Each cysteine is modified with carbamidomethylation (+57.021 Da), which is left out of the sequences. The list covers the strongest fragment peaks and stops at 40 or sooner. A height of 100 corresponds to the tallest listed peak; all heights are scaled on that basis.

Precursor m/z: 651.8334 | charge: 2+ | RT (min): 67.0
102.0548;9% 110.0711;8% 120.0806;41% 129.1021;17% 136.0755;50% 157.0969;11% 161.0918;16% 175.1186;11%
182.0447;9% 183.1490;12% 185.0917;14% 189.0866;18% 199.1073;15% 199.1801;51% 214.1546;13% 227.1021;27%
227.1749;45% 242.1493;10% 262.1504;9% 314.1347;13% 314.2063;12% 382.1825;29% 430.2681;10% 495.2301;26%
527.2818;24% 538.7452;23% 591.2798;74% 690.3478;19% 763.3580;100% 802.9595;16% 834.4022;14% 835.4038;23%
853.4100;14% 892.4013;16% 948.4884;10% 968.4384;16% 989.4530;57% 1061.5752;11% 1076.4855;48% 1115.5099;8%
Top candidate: LLSPEPCMLSR
Chance of being right: 0.99
Elemental formula: C55H95N15O17S2; Monoisotopic mass: 1301.6472 Da; Mass error: +3.9 ppm; Backbone bonds with an ion: 6 of 10; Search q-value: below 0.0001; Residues the ladder does not order: P6-L9
Annotation: 102.0548 immonium E, 157.0969 internal-SP-CO, 175.1186 y1, 185.0917 internal-SP, 199.1073 internal-PE-CO, 199.1801 a2, 227.1021 internal-PE, 227.1749 b2, 262.1504 y2, 314.1347 internal-SPE, 314.2063 b3, 382.1825 y6++, 495.2301 y8++, 538.7452 y9++, 763.3580 y6, 892.4013 y7, 989.4530 y8, 1076.4855 y9
Probably co-isolated: TSFDYVPEM[+15.9949]AK [z=2] - 189.0866 b2, 591.2798 y5, 690.3478 y6, 853.4100 y7, 968.4384 y8, 1115.5099 y9

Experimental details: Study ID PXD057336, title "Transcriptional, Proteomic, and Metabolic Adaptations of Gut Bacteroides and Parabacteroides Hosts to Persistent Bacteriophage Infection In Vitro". The proteins underwent trypsin digestion. Data were collected with HCD fragmentation on Orbitrap Exploris 480.